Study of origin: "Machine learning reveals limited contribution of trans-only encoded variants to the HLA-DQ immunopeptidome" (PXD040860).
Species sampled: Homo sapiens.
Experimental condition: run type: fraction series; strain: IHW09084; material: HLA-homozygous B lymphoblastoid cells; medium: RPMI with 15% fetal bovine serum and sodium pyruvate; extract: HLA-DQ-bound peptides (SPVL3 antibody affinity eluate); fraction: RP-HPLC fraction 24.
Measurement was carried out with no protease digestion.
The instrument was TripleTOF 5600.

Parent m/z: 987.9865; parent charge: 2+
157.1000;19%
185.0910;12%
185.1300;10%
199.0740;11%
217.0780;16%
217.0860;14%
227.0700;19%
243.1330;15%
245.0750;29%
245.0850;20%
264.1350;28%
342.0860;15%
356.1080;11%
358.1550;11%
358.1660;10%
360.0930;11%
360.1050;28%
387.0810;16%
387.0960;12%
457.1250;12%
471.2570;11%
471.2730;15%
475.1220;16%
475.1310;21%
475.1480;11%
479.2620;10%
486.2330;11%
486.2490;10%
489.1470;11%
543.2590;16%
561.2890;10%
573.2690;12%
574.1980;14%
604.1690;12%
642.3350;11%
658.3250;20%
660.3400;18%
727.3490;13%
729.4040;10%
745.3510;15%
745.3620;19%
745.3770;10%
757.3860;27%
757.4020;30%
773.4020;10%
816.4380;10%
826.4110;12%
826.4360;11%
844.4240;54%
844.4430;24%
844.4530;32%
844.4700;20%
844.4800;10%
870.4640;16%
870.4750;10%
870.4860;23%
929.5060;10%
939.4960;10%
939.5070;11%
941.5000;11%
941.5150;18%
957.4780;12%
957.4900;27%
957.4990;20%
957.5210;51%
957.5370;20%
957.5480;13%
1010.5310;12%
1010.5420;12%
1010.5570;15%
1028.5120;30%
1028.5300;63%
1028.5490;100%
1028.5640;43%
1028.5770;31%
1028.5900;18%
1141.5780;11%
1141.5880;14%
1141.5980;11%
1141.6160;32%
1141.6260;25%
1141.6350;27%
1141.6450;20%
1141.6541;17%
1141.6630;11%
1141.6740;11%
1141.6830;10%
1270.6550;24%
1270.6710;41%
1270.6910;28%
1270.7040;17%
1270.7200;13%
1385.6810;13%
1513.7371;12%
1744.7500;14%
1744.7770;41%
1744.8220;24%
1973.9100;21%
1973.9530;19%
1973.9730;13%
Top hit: SPPGPHTAVLALEDEDDVL (near certain, 99%)
Modified residues: none; Chemical formula: C86H135N21O32; Calculated monoisotopic mass: 1973.9582 Da; Precursor error: +0.1 ppm; Matched intensity: 28%; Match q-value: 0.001
Explained peaks:
b2 185.0910
b6 573.2690
b8 745.3620
b9 844.4240
b10 957.5210
b10^2+ 479.2620
b11 1028.5490
b12 1141.6350
b13 1270.6710
b14 1385.6810
b17 1744.8220
b3-H2O 264.1350
b8-H2O 727.3490
b9-H2O 826.4110
b10-H2O 939.5070
b11-H2O 1010.5420
a2 157.1000
a9 816.4380
int(DED) 360.1050
int(DEDD) 475.1310
int(EDED) 489.1470